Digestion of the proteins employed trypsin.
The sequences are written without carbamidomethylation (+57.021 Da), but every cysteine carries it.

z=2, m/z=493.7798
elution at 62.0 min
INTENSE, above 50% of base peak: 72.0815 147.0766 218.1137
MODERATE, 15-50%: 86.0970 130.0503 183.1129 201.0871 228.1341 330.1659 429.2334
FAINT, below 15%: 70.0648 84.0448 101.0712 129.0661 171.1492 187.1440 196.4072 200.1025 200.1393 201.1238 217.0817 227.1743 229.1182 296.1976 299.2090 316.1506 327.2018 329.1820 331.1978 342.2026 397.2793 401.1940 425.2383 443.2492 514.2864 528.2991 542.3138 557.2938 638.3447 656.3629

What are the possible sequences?
GAVVTDLIAQ
Assignment confidence: very strong, 99%

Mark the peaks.
  72.0815 imm(V)
  84.0448 imm(Q-NH3)
  86.0970 imm(L/I)
  101.0712 a2
  129.0661 b2
  130.0503 y1-NH3
  147.0766 y1
  183.1129 internal VT-H2O
  200.1025 y2-H2O
  200.1393 a3
  201.0871 y2-NH3
  201.1238 internal VT
  217.0817 internal TD
  218.1137 y2
  227.1743 internal LI
  228.1341 b3
  229.1182 internal DL
  299.2090 a4
  316.1506 internal VTD
  327.2018 b4
  330.1659 internal TDL
  331.1978 y3
  342.2026 internal DLI
  429.2334 internal VTDL
  443.2492 internal TDLI
  656.3629 b7

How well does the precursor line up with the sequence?
A theoretical m/z of 493.7795 puts the error at +0.6 ppm.